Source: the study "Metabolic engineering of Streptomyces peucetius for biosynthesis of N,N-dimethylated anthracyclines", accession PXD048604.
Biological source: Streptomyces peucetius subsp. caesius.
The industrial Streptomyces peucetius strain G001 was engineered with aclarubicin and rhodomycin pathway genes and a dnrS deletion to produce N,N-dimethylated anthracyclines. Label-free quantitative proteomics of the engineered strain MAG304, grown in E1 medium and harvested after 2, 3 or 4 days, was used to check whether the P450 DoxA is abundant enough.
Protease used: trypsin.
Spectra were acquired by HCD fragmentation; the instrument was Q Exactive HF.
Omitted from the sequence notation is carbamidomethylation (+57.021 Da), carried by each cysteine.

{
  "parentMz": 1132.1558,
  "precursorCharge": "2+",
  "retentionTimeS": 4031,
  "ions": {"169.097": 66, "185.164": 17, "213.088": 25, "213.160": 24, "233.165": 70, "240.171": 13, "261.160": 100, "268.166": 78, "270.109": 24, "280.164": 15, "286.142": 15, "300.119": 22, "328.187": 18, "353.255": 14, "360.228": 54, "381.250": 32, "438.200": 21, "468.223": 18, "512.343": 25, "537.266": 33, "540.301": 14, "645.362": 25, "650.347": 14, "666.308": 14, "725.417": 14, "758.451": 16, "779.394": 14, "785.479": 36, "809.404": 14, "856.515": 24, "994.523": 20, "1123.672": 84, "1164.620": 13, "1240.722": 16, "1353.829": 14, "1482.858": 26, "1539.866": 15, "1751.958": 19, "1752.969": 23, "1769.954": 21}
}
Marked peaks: 512.343 (y5), 261.160 (b2 +FI), 360.228 (b3 +V), 645.362 (b6 +LDG), 758.451 (b7 +L), 1240.722 (b12), 1353.829 (b13 +L), 1482.858 (b14 +E), 1539.866 (b15 +G), 1751.958 (b17 +PD), 233.165 (a2), 169.097 (PA internal), 185.164 (IV-28 internal), 213.088 (PD internal), 213.160 (IV internal), 268.166 (PAV internal), 270.109 (GPD internal), 286.142 (LDG internal), 328.187 (VLD internal), 381.250 (PAVL internal), 540.301 (PTVLE internal), 1752.969 (b17 13C)
Peptide candidates:
1. FIVLDGLGKPTVLEGPDPAVLL (fairly high, 90%)
Modified residues: none | Elemental formula: C107H175N23O30 | Mass error: +4.2 ppm | Intensity explained: 64% | Bonds covered: 9 of 21 | Source protein: 3-dehydroquinate synthase (aroB, A0ABY6I278) | Cleavage: one end was not made by the enzyme